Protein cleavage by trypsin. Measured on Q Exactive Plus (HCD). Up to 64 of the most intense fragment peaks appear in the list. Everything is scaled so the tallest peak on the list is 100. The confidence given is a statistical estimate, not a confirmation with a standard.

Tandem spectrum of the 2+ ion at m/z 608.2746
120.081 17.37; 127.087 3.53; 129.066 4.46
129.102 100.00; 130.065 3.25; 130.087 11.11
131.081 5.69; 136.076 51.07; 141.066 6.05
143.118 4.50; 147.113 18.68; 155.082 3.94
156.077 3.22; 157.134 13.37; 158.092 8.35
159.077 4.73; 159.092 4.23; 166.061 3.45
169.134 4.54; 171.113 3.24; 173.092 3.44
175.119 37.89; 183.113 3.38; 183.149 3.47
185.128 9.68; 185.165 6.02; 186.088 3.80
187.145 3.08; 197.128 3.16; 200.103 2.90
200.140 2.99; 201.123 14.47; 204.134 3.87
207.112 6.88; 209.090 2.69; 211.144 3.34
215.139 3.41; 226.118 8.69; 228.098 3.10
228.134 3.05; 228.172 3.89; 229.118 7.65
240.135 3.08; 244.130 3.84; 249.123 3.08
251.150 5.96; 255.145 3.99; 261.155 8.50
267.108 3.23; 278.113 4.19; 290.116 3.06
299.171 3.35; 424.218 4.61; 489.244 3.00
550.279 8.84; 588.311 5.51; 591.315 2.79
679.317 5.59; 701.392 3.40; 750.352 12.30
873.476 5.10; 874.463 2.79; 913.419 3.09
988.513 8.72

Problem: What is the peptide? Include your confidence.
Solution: GTSGYAEFNNR
Reliability: high, 99%

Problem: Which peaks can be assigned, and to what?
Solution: 120.081: F immonium; 131.081: a2; 136.076: Y immonium; 141.066: b2-18; 158.092: y1-17; 159.077: b2; 175.119: y1; 228.098: b3-18; 550.279: y4; 679.317: y5; 750.352: y6; 913.419: y7

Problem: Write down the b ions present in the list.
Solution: b2.

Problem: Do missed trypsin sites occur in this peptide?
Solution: No missed sites.

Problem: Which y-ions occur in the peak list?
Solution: y1, y4, y5, y6 and y7.

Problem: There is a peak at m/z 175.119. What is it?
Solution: At m/z 175.119 the ion is y1, which denotes the last residue (R), charge 1+.